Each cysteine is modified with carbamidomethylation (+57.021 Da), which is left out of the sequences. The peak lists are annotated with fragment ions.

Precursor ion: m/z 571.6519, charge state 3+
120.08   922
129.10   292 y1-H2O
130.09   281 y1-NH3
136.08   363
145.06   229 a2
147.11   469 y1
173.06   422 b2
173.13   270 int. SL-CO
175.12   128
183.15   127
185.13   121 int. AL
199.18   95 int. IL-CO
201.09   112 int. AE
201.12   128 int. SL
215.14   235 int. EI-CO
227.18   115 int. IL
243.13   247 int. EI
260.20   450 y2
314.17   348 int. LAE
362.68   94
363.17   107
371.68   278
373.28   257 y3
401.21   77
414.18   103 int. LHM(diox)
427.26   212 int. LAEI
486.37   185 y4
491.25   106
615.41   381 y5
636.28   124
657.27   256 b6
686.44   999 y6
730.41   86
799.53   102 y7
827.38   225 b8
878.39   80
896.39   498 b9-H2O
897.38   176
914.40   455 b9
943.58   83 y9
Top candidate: DGALHM(diox)IGSLAEILLK (85%)
Modifications: dioxidation on M6; Molecular formula: C75H129N19O24S; Mass error: +9.3 ppm; Intensity explained: 74%; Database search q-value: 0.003; Protein's organism: Homo sapiens; Precursor neutral mass: 1711.934 Da; Residues whose order the peaks leave open: D1-G2, A3-M6

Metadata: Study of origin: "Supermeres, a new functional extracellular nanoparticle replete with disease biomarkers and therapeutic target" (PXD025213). The origin of the sample is Homo sapiens. Protease for the digest: trypsin. MS2 spectra: HCD, acquired on Q Exactive Plus.